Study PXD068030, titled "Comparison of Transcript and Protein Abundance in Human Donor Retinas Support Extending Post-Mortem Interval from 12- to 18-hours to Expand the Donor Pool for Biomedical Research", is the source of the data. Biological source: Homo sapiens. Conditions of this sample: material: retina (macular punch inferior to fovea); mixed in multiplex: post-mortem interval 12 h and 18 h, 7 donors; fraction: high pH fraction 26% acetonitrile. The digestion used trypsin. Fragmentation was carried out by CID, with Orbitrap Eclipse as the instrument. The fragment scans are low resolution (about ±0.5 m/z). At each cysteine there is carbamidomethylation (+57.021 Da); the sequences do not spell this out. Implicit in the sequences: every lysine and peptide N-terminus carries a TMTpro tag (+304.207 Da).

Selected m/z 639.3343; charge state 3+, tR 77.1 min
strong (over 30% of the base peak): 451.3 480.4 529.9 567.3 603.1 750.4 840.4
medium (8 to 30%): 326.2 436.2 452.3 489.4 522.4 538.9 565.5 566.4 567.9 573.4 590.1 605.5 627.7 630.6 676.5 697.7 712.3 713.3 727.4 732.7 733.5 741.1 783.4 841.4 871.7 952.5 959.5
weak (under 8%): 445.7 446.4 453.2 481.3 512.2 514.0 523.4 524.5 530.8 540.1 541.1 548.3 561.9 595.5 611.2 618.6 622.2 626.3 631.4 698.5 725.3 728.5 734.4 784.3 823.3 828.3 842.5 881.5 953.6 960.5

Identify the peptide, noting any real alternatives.
1. DPPIYSVGAFENFR (0.99)

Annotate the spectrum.
436.2,y3
489.4,a2 or b6²⁺
514.0,y9²⁺
529.9,b7-H2O²⁺
538.9,b7²⁺
548.3,y4-NH3
567.3,b8²⁺
603.1,b9²⁺
676.5,b10²⁺
712.3,y5
713.3,y5 13C
727.4,b4
728.5,b4 13C
741.1,b11²⁺
783.4,y6
784.3,y6 13C
823.3,y7-NH3
840.4,y7
841.4,y7 13C
871.7,b13²⁺
959.5,b6-H2O
960.5,b6-H2O 13C

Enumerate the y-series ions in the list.
y3, y5, y6, y7 and y9.

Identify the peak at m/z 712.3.
Peak m/z 712.3 -> y5: the last 5 residues (FENFR), charge 1+.

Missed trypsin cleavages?
No, none.